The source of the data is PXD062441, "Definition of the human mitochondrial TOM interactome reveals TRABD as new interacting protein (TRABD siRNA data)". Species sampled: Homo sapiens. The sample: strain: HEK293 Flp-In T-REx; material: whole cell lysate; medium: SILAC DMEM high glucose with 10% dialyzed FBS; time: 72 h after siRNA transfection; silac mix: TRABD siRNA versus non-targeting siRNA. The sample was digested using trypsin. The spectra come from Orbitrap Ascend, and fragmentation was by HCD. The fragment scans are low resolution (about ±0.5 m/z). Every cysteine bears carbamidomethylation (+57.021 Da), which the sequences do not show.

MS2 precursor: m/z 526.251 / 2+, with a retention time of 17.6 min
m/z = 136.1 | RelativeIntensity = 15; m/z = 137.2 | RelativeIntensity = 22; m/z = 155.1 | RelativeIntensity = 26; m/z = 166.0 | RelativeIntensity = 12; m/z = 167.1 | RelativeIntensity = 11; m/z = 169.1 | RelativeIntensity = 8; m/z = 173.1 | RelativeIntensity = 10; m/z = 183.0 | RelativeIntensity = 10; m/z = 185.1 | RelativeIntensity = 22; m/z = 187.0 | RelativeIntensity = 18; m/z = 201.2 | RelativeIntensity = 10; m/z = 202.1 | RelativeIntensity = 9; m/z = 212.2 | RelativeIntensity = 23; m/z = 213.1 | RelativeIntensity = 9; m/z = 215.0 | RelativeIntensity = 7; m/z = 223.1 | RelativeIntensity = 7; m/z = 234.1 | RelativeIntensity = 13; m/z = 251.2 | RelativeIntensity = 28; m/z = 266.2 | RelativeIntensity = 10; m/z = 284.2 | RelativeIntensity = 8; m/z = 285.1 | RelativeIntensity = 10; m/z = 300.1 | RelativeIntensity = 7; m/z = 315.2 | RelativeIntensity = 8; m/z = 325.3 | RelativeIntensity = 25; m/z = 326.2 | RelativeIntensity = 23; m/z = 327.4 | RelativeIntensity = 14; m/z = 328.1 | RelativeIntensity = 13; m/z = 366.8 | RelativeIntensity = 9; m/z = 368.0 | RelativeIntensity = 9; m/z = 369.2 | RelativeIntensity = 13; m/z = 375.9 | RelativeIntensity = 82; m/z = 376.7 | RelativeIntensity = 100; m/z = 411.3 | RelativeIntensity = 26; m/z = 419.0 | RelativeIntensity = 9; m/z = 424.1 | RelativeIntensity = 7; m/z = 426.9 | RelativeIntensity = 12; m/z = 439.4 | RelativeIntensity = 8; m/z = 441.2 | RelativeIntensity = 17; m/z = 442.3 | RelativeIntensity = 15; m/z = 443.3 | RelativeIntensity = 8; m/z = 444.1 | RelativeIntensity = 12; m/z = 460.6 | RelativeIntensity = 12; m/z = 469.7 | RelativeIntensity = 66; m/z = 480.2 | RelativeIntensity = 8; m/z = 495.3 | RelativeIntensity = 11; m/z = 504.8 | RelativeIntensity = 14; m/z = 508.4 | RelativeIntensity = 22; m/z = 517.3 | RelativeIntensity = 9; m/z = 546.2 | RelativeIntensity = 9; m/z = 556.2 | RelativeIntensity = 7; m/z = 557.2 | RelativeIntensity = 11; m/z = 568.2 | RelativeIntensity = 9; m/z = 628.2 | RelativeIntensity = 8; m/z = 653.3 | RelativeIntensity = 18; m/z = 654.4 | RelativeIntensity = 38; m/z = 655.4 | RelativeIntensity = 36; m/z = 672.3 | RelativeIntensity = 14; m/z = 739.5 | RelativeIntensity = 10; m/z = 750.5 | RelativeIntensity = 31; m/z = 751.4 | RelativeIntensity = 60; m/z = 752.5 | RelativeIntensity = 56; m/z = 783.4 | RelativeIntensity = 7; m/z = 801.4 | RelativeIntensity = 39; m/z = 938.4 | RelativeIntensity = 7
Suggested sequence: LHEDLCEK(+8.01)
P(correct): 0.99
Mods: a heavy SILAC label on K8; Chemical formula: C37[13C]6H70N10[15N]2O16S; Explained intensity: 23%; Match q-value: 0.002; Residues whose order the peaks leave open: none
Annotated peaks: y1-H2O+ at 137.2, y1+ at 155.1, a2+ at 223.1, b2+ at 251.2, y2-H2O+ at 266.2, y2+ at 284.2, y3+ at 444.1, y7++ at 469.7, b4+ at 495.3, parent-H2O++ at 517.3, y4+ at 557.2, y5+ at 672.3, y6-H2O+ at 783.4, y6+ at 801.4, y7+ at 938.4